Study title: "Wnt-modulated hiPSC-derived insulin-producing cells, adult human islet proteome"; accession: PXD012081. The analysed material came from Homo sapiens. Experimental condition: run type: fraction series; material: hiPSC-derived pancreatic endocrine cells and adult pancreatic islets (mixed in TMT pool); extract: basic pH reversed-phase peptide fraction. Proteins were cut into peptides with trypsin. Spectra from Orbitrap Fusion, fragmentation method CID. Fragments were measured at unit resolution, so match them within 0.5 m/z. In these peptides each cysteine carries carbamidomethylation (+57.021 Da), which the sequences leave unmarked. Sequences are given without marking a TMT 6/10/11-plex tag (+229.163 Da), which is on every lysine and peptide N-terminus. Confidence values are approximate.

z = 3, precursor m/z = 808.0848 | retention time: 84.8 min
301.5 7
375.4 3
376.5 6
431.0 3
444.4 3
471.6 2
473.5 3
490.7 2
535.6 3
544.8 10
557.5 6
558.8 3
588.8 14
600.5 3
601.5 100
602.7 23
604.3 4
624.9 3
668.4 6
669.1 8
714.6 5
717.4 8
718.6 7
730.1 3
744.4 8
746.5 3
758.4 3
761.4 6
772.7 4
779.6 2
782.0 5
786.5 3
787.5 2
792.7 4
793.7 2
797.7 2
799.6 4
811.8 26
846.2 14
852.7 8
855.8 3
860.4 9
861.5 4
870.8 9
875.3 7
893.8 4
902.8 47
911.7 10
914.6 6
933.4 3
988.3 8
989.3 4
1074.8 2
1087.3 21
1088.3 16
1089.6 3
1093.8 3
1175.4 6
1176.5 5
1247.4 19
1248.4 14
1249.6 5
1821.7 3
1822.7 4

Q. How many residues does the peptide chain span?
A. Length: 17 residues.

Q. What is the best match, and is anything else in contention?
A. EADTDVQVCPNYSIPQK
Confidence in the match: 0.99

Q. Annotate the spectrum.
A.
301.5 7 ?
375.4 3 ?
376.5 6 ?
431.0 3 ?
444.4 3 ?
471.6 2 ?
473.5 3 ?
490.7 2 ?
535.6 3 ?
544.8 10 ?
557.5 6 ?
558.8 3 ?
588.8 14 y8++
600.5 3 ?
601.5 100 y3
602.7 23 y3 iso1
604.3 4 ?
624.9 3 ?
668.4 6 y9++
669.1 8 ?
714.6 5 ?
717.4 8 ?
718.6 7 ?
730.1 3 ?
744.4 8 ?
746.5 3 ?
758.4 3 ?
761.4 6 b5
772.7 4 ?
779.6 2 ?
782.0 5 y11++
786.5 3 ?
787.5 2 ?
792.7 4 ?
793.7 2 ?
797.7 2 ?
799.6 4 ?
811.8 26 b12++
846.2 14 b13-H2O++ or b13-NH3++
852.7 8 ?
855.8 3 ?
860.4 9 b6
861.5 4 b6 iso1
870.8 9 ?
875.3 7 ?
893.8 4 ?
902.8 47 b14-H2O++
911.7 10 b14++
914.6 6 ?
933.4 3 ?
988.3 8 b7
989.3 4 b7 iso1
1074.8 2 ?
1087.3 21 b8
1088.3 16 b8 iso1
1089.6 3 ?
1093.8 3 ?
1175.4 6 y8
1176.5 5 y8 iso1
1247.4 19 b9
1248.4 14 b9 iso1
1249.6 5 ?
1821.7 3 b14
1822.7 4 b14 iso1